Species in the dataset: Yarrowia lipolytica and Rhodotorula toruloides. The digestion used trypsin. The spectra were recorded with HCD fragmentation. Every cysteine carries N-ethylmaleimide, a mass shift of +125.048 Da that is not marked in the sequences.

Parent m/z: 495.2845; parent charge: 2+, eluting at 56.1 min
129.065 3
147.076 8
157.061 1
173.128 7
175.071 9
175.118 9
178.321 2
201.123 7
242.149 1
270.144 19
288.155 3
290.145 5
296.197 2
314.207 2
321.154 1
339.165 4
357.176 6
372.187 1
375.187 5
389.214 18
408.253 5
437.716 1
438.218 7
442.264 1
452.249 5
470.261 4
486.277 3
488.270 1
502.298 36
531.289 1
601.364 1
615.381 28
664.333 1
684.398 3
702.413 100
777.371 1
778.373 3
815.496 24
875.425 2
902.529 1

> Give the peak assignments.
a(2) 147.076; b(2)-H2O 157.061; internal-SI-CO 173.128; b(2) 175.071; y(1) 175.118; internal-SI 201.123; b(3)-H2O 270.144; b(3) 288.155; y(2) 290.145; internal-ISL-H2O 296.197; internal-ISL 314.207; b(4)-H2O 357.176; y(3)-NH3 372.187; b(4) 375.187; y(3) 389.214; y(7)^2 408.253; b(5)-H2O 470.261; parent-H2O^2 486.277; b(5) 488.270; y(4) 502.298; y(5) 615.381; y(6)-H2O 684.398; y(6) 702.413; y(7) 815.496; y(8) 902.529

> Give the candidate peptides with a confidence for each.
SSISLLVDR
ID confidence: 99%

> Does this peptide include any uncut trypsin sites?
There are none.

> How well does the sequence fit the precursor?
That is an error of -0.9 ppm, since the calculated m/z is 495.2849.